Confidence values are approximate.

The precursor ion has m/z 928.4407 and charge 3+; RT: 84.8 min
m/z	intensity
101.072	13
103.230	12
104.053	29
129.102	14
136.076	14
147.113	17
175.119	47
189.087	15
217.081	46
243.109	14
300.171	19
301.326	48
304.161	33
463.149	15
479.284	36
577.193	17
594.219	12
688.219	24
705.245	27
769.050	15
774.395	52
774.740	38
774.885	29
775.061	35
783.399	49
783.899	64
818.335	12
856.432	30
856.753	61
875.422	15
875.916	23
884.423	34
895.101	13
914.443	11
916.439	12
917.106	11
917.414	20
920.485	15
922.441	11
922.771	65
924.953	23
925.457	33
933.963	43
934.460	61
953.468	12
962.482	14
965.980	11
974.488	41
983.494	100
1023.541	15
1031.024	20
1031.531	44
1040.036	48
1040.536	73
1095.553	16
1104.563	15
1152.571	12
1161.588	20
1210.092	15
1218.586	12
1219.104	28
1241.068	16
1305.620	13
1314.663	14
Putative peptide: TDMDNQIVVSDYAQMDRVLREER (0.99)
PTMs: none
Chemical formula: C114H187N35O42S2
Mass error: -0.4 ppm
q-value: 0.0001
Protein: T-complex protein 1 subunit delta (Cct4, P80315)
Position in protein: 258-280
Peak annotations:
101.072	13	immonium Q
103.230	12	none
104.053	29	immonium M
129.102	14	none
136.076	14	immonium Y
147.113	17	none
175.119	47	y1
189.087	15	a2
217.081	46	b2
243.109	14	internal NQ
300.171	19	none
301.326	48	none
304.161	33	y2
463.149	15	b4
479.284	36	y7 2+
577.193	17	b5
594.219	12	none
688.219	24	b6-NH3
705.245	27	b6
769.050	15	none
774.395	52	y12-H2O 2+
774.740	38	none
774.885	29	y12-NH3 2+
775.061	35	none
783.399	49	y12 2+
783.899	64	y12 2+ iso1
818.335	12	b7
856.432	30	none
856.753	61	none
875.422	15	y14-H2O 2+
875.916	23	y14-NH3 2+
884.423	34	y14 2+
895.101	13	none
914.443	11	none
916.439	12	none
917.106	11	none
917.414	20	b8
920.485	15	none
922.441	11	precursor-H2O 3+
922.771	65	precursor-NH3 3+
924.953	23	y15-H2O 2+
925.457	33	y15-NH3 2+
933.963	43	y15 2+
934.460	61	y15 2+ iso1
953.468	12	none
962.482	14	none
965.980	11	none
974.488	41	y16-H2O 2+
983.494	100	y16 2+
1023.541	15	none
1031.024	20	y17-H2O 2+
1031.531	44	y17-NH3 2+
1040.036	48	y17 2+
1040.536	73	y17 2+ iso1
1095.553	16	y18-NH3 2+
1104.563	15	none
1152.571	12	y19-NH3 2+
1161.588	20	none
1210.092	15	y20-NH3 2+
1218.586	12	y20 2+
1219.104	28	none
1241.068	16	none
1305.620	13	none
1314.663	14	y10-NH3

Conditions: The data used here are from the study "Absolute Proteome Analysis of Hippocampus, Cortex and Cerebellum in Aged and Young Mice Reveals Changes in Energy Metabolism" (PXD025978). The sample comes from Mus musculus. Recorded for this sample: strain: C57BL/10J; extract: SDS lysate, MED FASP LysC and trypsin digest. Digestion protease: trypsin. Acquisition: HCD on Q Exactive HF.